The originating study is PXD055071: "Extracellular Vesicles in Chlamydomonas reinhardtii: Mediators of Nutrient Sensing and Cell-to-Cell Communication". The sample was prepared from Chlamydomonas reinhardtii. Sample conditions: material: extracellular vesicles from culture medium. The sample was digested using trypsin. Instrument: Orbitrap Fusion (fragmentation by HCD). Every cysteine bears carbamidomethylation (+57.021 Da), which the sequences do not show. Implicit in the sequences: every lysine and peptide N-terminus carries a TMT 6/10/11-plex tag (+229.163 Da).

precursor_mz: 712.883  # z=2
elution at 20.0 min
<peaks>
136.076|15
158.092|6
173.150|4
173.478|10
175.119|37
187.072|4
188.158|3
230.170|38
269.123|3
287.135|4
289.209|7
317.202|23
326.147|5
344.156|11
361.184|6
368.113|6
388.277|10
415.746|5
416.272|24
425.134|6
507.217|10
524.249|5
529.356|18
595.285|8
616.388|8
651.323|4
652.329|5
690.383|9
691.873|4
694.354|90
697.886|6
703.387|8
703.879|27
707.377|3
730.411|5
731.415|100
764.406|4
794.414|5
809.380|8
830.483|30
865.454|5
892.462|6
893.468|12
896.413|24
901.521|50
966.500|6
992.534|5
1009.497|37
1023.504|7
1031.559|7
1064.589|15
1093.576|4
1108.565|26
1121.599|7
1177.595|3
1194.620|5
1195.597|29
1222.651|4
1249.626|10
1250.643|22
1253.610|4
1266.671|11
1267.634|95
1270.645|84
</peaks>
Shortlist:
* SVLSDVAYGER (confidence 99%)
Modified residues: only the fixed ones
Bond coverage: 10 of 10
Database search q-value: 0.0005
From protein: SAM domain-containing protein (CHLRE_10g419950v5, A0A2K3D937)
Organism: Chlamydomonas reinhardtii
Neutral mass: 1423.751 Da
Order not fixed by the main ion series: none
Fragment matches: 175.12 y1, 361.18 y3, 524.25 y4, 595.29 y5, 694.35 y6, 809.38 y7, 896.41 y8, 1009.50 y9, 1108.57 y10, 317.20 b1, 416.27 b2, 529.36 b3, 616.39 b4, 731.42 b5, 830.48 b6, 901.52 b7, 1064.59 b8, 1121.60 b9, 1250.64 b10, 158.09 y1-NH3, 287.14 y2-NH3, 344.16 y3-NH3, 507.22 y4-NH3, 289.21 a1, 388.28 a2, 1222.65 a10, 703.88 prec-H2O(2+), 187.07 internal GE, 136.08 imm Y, 230.17 intact tag